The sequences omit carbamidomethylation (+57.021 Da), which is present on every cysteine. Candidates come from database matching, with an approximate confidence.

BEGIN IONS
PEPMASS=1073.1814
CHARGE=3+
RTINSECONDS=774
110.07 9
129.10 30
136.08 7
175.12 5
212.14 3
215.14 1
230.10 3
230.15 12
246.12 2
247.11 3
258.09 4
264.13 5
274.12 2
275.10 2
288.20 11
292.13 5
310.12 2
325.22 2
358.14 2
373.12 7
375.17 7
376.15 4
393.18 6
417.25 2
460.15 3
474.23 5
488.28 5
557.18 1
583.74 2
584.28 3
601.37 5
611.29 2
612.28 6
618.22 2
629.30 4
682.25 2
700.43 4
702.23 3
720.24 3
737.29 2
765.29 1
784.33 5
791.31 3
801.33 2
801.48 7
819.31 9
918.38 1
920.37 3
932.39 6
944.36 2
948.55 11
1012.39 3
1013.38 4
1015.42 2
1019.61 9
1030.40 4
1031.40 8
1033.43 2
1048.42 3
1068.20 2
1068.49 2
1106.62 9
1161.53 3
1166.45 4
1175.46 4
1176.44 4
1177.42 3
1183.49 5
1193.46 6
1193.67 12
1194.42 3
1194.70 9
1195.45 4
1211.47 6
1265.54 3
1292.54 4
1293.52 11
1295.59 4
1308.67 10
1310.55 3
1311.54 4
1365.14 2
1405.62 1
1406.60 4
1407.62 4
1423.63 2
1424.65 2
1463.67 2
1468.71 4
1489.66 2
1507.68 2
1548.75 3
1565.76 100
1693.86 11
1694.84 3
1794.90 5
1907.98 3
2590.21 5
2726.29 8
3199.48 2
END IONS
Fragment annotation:
ion	m/z
y1 +R	175.12
y2 +L	288.20
y3 +E	417.25
y4 +A	488.28
y5 +L	601.37
y6 +V	700.43
y7 +T	801.48
y8 +F	948.55
y10 +SA	1106.62
y12 +DS	1308.67
y13 +C	1468.71
y14 +P	1565.76
y15 +K	1693.86
y16 +T	1794.90
y17 +L	1907.98
y24	2726.29
b2 +QY	292.13
b3 +T	393.18
b5 +VH	629.30
b9	1048.42
b10 +Y	1211.47
b11 +V	1310.55
b12 +L	1423.63
y14-NH3	1548.75
b2-H2O	274.12
b2-NH3	275.10
b3-H2O	375.17
b3-NH3	376.15
b4-H2O	474.23
b5-H2O	611.29
b5-NH3	612.28
b7-NH3	784.33
b8-NH3	944.36
b9-H2O	1030.40
b9-NH3	1031.40
b10-H2O	1193.46
b11-H2O	1292.54
b11-NH3	1293.52
b12-H2O	1405.62
b12-NH3	1406.60
a2	264.13
a10	1183.49
int. TK-H2O	212.14
int. LT	215.14
int. PC-CO	230.10
int. TK	230.15
int. PC	258.09
int. HGD	310.12
int. PCD	373.12
int. PCDS	460.15
int. PCDSSA	618.22
immonium H	110.07
immonium Y	136.08
b12-NH3 isotope	1407.62
Candidate peptides: {"QYTVHGDCSYVLTKPCDSSAFTVLAELR": "confident"}
Mods: only the fixed ones; Monoisotopic mass: 3216.5220 Da; Error: +0.1 ppm; Matched intensity: 67%; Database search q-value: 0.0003; Precursor neutral mass: 3216.522 Da; Order not shown by the fragments: Q1-Y2, G6-S9, D17-S18, S19-A20

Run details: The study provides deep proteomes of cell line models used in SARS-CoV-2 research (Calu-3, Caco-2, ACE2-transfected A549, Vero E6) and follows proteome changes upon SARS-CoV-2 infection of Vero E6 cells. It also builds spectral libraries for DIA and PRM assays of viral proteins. Conditions of this sample: material: cells. Digestion enzyme: trypsin. Mass spectrometer used: Orbitrap Fusion Lumos.